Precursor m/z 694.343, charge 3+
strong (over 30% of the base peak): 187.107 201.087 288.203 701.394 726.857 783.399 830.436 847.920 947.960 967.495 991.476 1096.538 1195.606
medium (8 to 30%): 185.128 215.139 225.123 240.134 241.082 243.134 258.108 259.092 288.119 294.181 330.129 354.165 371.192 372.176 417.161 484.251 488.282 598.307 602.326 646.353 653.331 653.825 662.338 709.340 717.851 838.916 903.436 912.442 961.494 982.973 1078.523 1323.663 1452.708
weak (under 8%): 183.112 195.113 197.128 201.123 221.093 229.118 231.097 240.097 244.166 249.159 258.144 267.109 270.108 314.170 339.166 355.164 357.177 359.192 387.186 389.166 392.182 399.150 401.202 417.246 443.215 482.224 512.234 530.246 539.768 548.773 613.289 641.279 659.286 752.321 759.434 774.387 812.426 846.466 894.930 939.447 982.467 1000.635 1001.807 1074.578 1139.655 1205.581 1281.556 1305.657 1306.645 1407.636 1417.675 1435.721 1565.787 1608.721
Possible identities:
* VSAEELEQVEHEVNAEIR	99%
Modifications: none | Formula: C87H141N25O34 | Monoisotopic mass: 2080.0073 Da | Share of listed intensity explained: 85% | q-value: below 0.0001 | Protein: Alanine--tRNA ligase (alaS, Q8KG04) | Protein positions: 609-626 | Organism: Chlorobaculum tepidum
Fragment ions: 187.107 (b2), 201.087 (AE internal), 201.123 (VE-CO internal), 215.139 (EL-CO internal), 225.123 (EL-H2O internal), 229.118 (VE internal), 231.097 (EE-CO internal), 240.097 (EQ-H2O internal), 240.134 (b3-H2O), 241.082 (EE-H2O internal), 243.134 (EL internal), 258.108 (EQ internal), 258.144 (b3), 259.092 (EE internal), 267.109 (EH internal), 270.108 (SAE-H2O internal), 288.119 (SAE internal), 288.203 (y2), 330.129 (AEE internal), 339.166 (EQV-H2O internal), 354.165 (EEL-H2O internal), 357.177 (EQV internal), 359.192 (a4), 371.192 (LEQ internal), 372.176 (EEL internal), 387.186 (b4), 417.161 (SAEE internal), 417.246 (y3), 443.215 (AEEL internal), 484.251 (y8++), 488.282 (y4), 539.768 (y9-H2O++), 548.773 (y9++), 598.307 (y10++), 602.326 (y5), 653.331 (y11-H2O++), 653.825 (y11-NH3++), 662.338 (y11++), 701.394 (y6), 717.851 (y12-H2O++), 726.857 (y12++), 774.387 (y13-H2O++), 783.399 (y13++), 812.426 (y7-H2O), 830.436 (y7), 838.916 (y14-H2O++), 847.920 (y14++), 903.436 (y15-H2O++), 912.442 (y15++), 939.447 (y16-NH3++), 947.960 (y16++), 967.495 (y8), 982.467 (y17-H2O++), 991.476 (y17++), 1078.523 (y9-H2O), 1096.538 (y9), 1195.606 (y10), 1305.657 (y11-H2O), 1306.645 (y11-NH3), 1323.663 (y11), 1452.708 (y12), 1565.787 (y13)
Probably co-isolated: LAEIDSLGDLVSR, charge 2, m/z 694.37; its peaks: 185.128 (b2), 314.170 (b3), 646.353 (y6), 759.434 (y7), 846.466 (y8), 961.494 (y9), 1074.578 (y10)

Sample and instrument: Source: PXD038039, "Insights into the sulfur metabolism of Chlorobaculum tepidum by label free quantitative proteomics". Source organism: Chlorobaculum tepidum TLS. Lysis in S-TRAP buffer, TCEP/IAA, S-TRAP digestion, C18 desalting; nanoLC (C18, 45 min gradient for globules, 180 min for cells) on Orbitrap Fusion Lumos, DDA, HCD. Recorded for this sample: material: whole cell lysate; time: 40 hours post incubation. Digestion of the proteins employed trypsin. Fragmentation = HCD.